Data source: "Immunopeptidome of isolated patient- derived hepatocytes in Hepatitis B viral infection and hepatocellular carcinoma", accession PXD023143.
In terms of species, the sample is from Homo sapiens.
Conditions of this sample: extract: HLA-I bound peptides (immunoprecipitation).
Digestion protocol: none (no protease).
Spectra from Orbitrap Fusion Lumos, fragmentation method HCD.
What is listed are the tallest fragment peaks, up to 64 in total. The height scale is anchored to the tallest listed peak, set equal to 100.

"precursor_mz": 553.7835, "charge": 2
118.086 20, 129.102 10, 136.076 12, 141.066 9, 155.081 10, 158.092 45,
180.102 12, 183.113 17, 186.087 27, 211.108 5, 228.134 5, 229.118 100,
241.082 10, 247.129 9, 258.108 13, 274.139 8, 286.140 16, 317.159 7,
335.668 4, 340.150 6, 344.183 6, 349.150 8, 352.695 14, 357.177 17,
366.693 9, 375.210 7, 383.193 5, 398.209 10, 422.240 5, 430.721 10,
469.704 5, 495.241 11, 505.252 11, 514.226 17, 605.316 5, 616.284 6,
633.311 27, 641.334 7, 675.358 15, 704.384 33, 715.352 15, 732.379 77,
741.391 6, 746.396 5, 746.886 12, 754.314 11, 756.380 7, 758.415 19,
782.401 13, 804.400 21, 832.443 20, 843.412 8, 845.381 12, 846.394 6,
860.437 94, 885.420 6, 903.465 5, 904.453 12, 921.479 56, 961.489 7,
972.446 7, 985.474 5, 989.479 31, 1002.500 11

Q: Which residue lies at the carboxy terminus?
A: V (valine).

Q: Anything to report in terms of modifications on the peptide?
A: No, none.

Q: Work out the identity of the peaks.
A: y1 +V = 118.09; y2 +E = 247.13; y6 = 758.42; y7 +Y = 921.48; b2 +NA = 186.09; b3 +Y = 349.15; b4 +R = 505.25; b5 +Q = 633.31; b5^2+ = 317.16; b6 +V = 732.38; b6^2+ = 366.69; b7 +Q = 860.44; b7^2+ = 430.72; b8 +E = 989.48; b8^2+ = 495.24; y2-H2O = 229.12; y3-H2O = 357.18; y6-NH3 = 741.39; y7-H2O = 903.47; y7-NH3 = 904.45; b5-NH3 = 616.28; b6-NH3 = 715.35; b7-NH3 = 843.41; b8-NH3 = 972.45; a2 = 158.09; a5 = 605.32; a6 = 704.38; a7 = 832.44; a8 = 961.49; internal-QV = 228.13; internal-QE = 258.11; imm Y = 136.08

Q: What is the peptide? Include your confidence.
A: NAYRQVQEV - near certain

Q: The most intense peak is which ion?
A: The m/z 229.118 peak is y2-H2O, meaning the last 2 residues (EV), charge 1+ after loss of water.

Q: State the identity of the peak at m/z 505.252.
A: At m/z 505.252 the ion is b4, which denotes the first 4 residues (NAYR), charge 1+.